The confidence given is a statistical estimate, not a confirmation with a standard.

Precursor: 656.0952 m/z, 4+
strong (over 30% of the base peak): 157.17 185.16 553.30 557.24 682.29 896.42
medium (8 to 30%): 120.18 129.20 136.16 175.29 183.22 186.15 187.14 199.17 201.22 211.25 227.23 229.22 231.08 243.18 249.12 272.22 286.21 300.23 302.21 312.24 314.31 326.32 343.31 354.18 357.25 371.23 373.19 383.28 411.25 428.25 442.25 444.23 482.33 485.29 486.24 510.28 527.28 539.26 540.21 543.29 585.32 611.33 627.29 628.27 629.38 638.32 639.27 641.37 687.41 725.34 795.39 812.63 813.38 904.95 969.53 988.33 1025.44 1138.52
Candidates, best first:
1. AIDDAAAGKPFDPTLLETLEGLAHR (very strong, 99%)
Molecular formula: C116H185N31O38; Matched intensity: 45%; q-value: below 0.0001; Residues the ladder does not order: A1-I2, D4-A5, P10-D12, P13-L15, G21-L22, H24-R25
Peak labels: a2 or y1-18 = 157.17; b2 = 185.16; y6 = 682.29; y5 = 553.30; b6 = 557.24; y8 = 896.42; y9 = 1025.44; b7 = 628.27; imm F = 120.18; y16^2 or b18-18^2 = 904.95; y7 = 795.39; y13^2 = 725.34; y17^2 = 969.53; b9 = 813.38; b3 = 300.23; y3 = 383.28; y2 = 312.24; b6-18 = 539.26; y10 = 1138.52; b5 = 486.24; a3 = 272.22

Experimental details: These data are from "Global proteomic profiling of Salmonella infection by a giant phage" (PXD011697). Origin (species): Salmonella phage SPN3US. The sample: material: cells; medium: M9CA medium with glucose. Protease used: trypsin. The spectra were recorded on Orbitrap Fusion Lumos. Low-resolution MS/MS; allow 0.5 m/z on fragment masses.